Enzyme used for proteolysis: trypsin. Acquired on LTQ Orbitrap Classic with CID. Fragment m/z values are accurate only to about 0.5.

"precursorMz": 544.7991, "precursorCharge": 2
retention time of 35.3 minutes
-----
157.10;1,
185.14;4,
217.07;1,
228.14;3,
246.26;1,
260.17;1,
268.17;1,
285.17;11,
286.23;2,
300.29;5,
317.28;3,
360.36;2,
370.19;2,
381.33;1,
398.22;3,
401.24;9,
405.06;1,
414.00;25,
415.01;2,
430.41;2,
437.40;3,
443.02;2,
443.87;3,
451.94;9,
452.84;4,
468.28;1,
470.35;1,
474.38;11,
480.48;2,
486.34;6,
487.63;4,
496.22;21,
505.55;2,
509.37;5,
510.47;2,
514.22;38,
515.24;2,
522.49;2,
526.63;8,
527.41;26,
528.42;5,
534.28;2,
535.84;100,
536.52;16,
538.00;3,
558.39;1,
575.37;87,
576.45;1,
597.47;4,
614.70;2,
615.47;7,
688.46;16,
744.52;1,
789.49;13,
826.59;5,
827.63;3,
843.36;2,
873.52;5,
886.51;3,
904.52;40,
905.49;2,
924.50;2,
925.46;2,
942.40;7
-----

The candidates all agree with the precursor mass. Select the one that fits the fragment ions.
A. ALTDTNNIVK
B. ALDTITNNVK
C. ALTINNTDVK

Chosen: B (ALDTITNNVK). Matching the b and y ions to the spectrum gives 10 for A, 16 for B and 9 for C.

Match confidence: very high
Assigned peaks: precursor-H2O²⁺ at 535.84 | y5 at 575.37 | y8 at 904.52 | b5 at 514.22 | b5-H2O at 496.22 | y6 at 688.46 | y7 at 789.49 | y4 at 474.38 | b4 at 401.24 | b9 at 942.40 | b6 at 615.47 | a5 at 486.34 | y9²⁺ at 509.37 | b8-NH3 at 826.59 | b3 at 300.29 | b2 at 185.14 | b6-H2O at 597.47 | y2-H2O at 228.14 | y8-H2O at 886.51 | b8-NH3+i at 827.63 | b9-NH3 at 925.46 | y8+i at 905.49 | b5+i at 515.24 | y5+i at 576.45 | y2 at 246.26